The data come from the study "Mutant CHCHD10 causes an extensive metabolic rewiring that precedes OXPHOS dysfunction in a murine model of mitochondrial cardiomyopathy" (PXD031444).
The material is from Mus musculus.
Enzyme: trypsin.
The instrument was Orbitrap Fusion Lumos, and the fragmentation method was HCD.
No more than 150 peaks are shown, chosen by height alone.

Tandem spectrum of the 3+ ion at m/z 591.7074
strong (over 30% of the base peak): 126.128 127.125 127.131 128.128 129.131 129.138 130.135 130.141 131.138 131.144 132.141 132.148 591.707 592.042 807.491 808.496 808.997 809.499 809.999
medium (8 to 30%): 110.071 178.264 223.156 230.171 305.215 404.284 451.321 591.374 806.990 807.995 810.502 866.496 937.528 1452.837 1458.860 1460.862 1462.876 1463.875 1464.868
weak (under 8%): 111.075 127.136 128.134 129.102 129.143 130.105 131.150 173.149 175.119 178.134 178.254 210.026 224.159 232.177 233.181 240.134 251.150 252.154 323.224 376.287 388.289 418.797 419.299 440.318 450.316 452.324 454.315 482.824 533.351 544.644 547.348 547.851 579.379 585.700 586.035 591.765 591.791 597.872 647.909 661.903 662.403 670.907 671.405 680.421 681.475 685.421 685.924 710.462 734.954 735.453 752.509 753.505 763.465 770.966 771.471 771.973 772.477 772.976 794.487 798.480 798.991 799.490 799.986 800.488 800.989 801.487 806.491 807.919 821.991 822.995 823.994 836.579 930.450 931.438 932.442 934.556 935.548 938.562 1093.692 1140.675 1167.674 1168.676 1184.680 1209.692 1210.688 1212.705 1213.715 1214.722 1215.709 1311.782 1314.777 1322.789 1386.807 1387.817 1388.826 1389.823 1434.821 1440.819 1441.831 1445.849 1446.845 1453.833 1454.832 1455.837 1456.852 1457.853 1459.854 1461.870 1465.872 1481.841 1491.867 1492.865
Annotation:
* 451.321 = y(1) +K[+304.2071]
* 579.379 = y(2) +Q
* 680.421 = y(3) +T
* 866.496 = y(5) +GE
* 937.528 = y(6) +A
* 685.421 = y(7)++ +K[+304.2071]
* 404.284 = b(1) +[+304.2071]-V
* 836.579 = b(2) +K[+304.2071]
* 418.797 = b(2)++
* 454.315 = b(3)++ +A
* 482.824 = b(4)++ +G
* 1093.692 = b(5) +E
* 547.348 = b(5)++
* 597.872 = b(6)++ +T
* 1322.789 = b(7) +Q
* 661.903 = b(7)++
* 376.287 = a(1)
* 585.700 = prec-H2O+++
* 586.035 = prec-NH3+++
* 591.707 = prec+++
* 305.215 = intact tag
* 126.128 = reporter ion
* 127.125 = reporter ion
* 127.131 = reporter ion
* 127.136 = reporter ion
* 128.128 = reporter ion
* 128.134 = reporter ion
* 129.131 = reporter ion
* 129.138 = reporter ion
* 129.143 = reporter ion
* 130.135 = reporter ion
* 130.141 = reporter ion
* 131.138 = reporter ion
* 131.144 = reporter ion
* 131.150 = reporter ion
* 132.141 = reporter ion
* 132.148 = reporter ion
* 419.299 = b(2)++ 13C
* 452.324 = y(1) 13C
* 547.851 = b(5)++ 13C
* 592.042 = prec+++ 13C
* 662.403 = b(7)++ 13C
* 685.924 = y(7)++ 13C
Best match: [+304.2071]-VK[+304.2071]AGETQK[+304.2071] (prob. 0.99)
Calculated mass: 1772.0978 Da | Precursor mass error: +1.5 ppm | Share of listed intensity explained: 61% | Bonds covered: 7 of 7 | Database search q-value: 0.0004 | From protein: Lipoprotein lipase (Lpl, P11152) | Residues: 433-440 | Order not shown by the fragments: none